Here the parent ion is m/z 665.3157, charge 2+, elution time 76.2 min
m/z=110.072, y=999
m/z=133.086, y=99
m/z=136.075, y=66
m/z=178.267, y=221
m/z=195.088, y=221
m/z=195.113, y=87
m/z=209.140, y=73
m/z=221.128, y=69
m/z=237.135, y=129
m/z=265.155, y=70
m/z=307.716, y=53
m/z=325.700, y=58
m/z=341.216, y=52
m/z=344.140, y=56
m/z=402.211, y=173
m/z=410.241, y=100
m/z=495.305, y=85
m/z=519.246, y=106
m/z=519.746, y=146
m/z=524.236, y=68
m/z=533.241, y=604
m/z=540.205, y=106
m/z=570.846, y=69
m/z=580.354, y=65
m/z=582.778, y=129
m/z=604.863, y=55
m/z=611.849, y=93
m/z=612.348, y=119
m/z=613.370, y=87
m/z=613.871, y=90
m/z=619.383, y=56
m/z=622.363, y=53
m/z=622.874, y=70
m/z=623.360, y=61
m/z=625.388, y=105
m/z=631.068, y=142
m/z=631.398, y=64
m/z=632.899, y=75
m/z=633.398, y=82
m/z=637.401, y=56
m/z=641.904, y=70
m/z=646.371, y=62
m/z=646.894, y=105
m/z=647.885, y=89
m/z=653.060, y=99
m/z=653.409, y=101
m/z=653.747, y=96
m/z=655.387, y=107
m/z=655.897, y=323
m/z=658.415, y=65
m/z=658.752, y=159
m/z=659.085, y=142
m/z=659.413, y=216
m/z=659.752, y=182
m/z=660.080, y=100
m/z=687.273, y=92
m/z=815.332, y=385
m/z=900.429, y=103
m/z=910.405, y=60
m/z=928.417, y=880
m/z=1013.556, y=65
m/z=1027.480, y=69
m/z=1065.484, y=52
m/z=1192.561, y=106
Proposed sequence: HGSEEFQIHVF [0.99]
Formula: C61H84N16O18
Calculated mass: 1328.6149 Da
Error: +1.4 ppm
Intensity explained: 48%
Cleavages seen: 8 of 10
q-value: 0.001
Order not fixed by the main ion series: S3-E5
Ions assigned: 110.072 = imm. H | 195.088 = b2 | 209.140 = int HV-CO | 237.135 = int HV | 265.155 = y2 | 344.140 = b6(2+) | 402.211 = y3 | 524.236 = b9-H2O(2+) | 533.241 = b9(2+) | 540.205 = b5 | 582.778 = b10(2+) | 687.273 = b6 | 815.332 = b7 | 910.405 = b8-H2O | 928.417 = b8 | 1065.484 = b9 | 1192.561 = y10

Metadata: Organism(s): Homo sapiens. The peptides went into the measurement without being digested by a protease. The spectra were recorded with HCD fragmentation.